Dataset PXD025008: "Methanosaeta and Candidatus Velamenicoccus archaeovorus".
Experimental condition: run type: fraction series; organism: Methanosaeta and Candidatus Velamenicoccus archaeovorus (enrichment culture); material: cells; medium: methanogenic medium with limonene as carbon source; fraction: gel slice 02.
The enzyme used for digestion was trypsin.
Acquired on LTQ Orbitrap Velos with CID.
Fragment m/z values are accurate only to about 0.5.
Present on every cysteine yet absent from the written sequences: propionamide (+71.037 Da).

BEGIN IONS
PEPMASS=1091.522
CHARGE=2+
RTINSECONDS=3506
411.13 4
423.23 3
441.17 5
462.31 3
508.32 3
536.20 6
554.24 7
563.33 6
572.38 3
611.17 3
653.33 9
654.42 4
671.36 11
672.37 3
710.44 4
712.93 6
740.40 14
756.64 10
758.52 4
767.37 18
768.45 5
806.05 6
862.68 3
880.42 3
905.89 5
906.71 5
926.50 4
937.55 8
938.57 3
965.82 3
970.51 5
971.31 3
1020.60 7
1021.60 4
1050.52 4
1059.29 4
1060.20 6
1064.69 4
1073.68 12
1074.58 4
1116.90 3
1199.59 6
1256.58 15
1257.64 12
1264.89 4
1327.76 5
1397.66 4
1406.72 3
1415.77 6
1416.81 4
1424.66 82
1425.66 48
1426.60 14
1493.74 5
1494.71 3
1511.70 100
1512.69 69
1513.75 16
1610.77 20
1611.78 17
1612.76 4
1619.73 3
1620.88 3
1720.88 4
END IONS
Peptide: ELESIVSPAGDM(ox)GLGFTSEAR, very strong, 99%
Modifications: oxidation on M12
Formula: C92H148N24O35S
Calculated monoisotopic mass: 2181.0260 Da
Intensity explained: 81%
Bond coverage: 13 of 20
Termini: one end was not made by the enzyme
Order not fixed by the main ion series: E1-L2, E3-I5, D11-M12, S18-R21
Ions assigned: 441.17: b4-H2O, 462.31: y4, 554.24: b5-H2O, 563.33: y5, 572.38: b5, 653.33: b6-H2O, 654.42: b6-H2O 13C, 671.36: b6, 672.37: b6 13C, 710.44: y6, 712.93: y14^2, 740.40: b7-H2O, 756.64: y15^2, 758.52: b7, 767.37: y7, 768.45: y7 13C, 806.05: y16^2, 880.42: y8, 926.50: b9, 937.55: y9, 938.57: y9 13C, 970.51: y19^2, 1199.59: y11, 1256.58: y12, 1257.64: y12 13C, 1327.76: y13, 1397.66: b14-H2O, 1406.72: y14-H2O, 1415.77: b14, 1416.81: b14 13C, 1424.66: y14, 1425.66: y14 13C, 1493.74: y15-H2O, 1511.70: y15, 1512.69: y15 13C, 1610.77: y16, 1611.78: y16 13C, 1619.73: b16, 1620.88: b16 13C, 1720.88: b17